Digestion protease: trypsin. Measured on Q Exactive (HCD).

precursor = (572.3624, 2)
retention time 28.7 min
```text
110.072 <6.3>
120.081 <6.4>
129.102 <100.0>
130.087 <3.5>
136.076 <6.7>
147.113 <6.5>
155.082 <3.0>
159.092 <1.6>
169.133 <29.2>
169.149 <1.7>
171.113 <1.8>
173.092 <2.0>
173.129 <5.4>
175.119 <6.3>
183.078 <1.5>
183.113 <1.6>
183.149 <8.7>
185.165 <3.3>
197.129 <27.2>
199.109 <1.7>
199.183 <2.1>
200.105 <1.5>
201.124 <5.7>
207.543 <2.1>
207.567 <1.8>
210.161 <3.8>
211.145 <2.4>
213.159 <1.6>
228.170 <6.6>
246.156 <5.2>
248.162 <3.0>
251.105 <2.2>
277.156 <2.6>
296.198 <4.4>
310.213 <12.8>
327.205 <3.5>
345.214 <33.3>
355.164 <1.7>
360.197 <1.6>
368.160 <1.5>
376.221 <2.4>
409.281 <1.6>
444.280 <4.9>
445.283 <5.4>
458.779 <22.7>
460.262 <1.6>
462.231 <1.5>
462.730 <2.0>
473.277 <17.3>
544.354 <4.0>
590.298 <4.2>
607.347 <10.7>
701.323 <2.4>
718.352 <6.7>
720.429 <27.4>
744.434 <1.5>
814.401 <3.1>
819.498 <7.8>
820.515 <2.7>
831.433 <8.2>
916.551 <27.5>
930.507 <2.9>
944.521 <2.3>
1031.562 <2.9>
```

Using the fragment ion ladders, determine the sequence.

The precursor ion (m/z 572.3624, charge 2+) has a neutral mass of 1142.710 Da.

y ions: C-terminus first, starting mass water plus a proton (19.018):
y1 147.113: +128.095 = K
y2 248.162: +101.049 = T
y3 345.214: +97.052 = P
y4 444.280: +99.066 = V
y5 607.347: +163.067 = Y
y6 720.429: +113.082 = L/I
y7 819.498: +99.069 = V
y8 916.551: +97.053 = P
Between the last y ion and the whole peptide (MH+): 227.17 = maybe K + V; order not shown

These steps get as far as <gap 227.17>PVLYVPTK, leaving the gaps open. L is written for L/I.

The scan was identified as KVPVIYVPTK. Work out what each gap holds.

KV accounts for the 227.17 gap (calc. 227.163).
Total: 1142.706 Da calculated, 1142.710 Da from the precursor.

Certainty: 0.99
Identified fragments:
y1-H2O 129.102
y1-NH3 130.087
imm(Y) 136.076
y1 147.113
b2-H2O 210.161
b2-NH3 211.145
b2 228.170
y2 248.162
internal-VPV 296.198
internal-PVI 310.213
y3-H2O 327.205
y3 345.214
internal-VIY 376.221
internal-VPVI 409.281
y4 444.280
y8^2+ 458.779
internal-PVIY 473.277
y5 607.347
y6 720.429
y7 819.498
y8 916.551
Looks chimeric with: ISILQQTDAR (2+, m/z 572.82): y1 175.119, b2 201.124, y2 246.156, y4 462.231, y6 718.352, y7 831.433, y8 944.521